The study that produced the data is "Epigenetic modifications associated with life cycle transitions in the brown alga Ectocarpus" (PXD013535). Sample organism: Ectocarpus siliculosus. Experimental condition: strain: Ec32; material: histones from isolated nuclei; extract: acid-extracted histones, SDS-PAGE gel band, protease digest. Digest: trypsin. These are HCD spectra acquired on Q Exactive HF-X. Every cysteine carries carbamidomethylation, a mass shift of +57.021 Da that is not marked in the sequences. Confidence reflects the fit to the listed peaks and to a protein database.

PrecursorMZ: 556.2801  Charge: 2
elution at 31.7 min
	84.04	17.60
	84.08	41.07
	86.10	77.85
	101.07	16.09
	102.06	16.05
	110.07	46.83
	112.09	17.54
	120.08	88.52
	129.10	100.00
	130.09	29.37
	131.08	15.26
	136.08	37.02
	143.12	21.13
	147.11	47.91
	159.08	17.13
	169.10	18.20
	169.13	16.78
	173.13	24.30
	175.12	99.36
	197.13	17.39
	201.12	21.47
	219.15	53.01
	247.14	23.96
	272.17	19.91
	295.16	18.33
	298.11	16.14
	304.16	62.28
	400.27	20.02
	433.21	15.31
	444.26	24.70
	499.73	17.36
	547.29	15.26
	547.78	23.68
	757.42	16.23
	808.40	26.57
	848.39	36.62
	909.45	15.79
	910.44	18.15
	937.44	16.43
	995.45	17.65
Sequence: VFFEREER
P(correct): 0.98
PTMs: none
Monoisotopic mass: 1110.5458 Da
Precursor mass error: -0.1 ppm
Explained intensity: 44%
Source protein: Uncharacterized protein (Esi_0412_0008, D8LMZ3)
Protein positions: 180-187
Precursor neutral mass: 1110.546 Da
Peak assignments: 84.04 [immonium E-H2O], 102.06 [immonium E], 112.09 [immonium R-NH3], 120.08 [immonium F], 175.12 [y1], 219.15 [a2], 247.14 [b2], 295.16 [y4 2+], 304.16 [y2], 433.21 [y3], 547.78 [prec-NH3 2+], 808.40 [b6], 848.39 [y6-NH3], 909.45 [a7], 937.44 [b7], 995.45 [y7-NH3]